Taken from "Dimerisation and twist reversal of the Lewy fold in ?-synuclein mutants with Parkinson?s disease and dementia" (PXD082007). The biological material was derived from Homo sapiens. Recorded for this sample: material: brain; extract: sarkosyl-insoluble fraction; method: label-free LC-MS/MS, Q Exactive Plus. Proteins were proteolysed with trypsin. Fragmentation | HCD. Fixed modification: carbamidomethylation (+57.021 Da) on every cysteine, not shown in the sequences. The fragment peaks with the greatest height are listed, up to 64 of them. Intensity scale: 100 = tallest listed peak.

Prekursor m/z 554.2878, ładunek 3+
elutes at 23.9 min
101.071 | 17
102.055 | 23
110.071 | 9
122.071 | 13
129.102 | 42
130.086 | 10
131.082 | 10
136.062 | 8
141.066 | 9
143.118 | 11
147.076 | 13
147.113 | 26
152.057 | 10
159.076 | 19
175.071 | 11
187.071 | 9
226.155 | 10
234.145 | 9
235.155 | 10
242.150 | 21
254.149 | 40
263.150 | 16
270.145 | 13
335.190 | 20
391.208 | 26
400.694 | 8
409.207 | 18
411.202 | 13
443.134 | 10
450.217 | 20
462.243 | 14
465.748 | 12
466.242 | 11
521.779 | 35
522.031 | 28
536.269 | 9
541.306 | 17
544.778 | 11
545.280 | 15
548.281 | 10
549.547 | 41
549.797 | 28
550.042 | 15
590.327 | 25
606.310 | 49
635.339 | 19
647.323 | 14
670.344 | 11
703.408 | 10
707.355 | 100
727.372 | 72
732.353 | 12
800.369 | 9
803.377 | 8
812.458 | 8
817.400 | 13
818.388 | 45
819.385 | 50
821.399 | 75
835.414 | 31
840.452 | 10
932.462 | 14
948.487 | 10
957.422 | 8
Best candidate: LREAAEGLGEDSTGKK
Probability correct: 0.90
Close rivals: none close
Theoretical neutral mass: 1659.8428 Da | Precursor error: -0.7 ppm | Intensity explained: 26% | Backbone bonds with an ion: 6 of 15 | Protein: CRACD-like protein (CRACDL, Q6NV74)
Fragment ions:
102.055	E immonium
129.102	y(1)-H2O
130.086	y(1)-NH3
147.113	y(1)
411.202	y(8)²⁺
541.306	b(5)
548.281	p-H2O³⁺
635.339	y(6)
670.344	b(6)
727.372	b(7)
803.377	y(8)-H2O
812.458	a(8)
821.399	y(8)
840.452	b(8)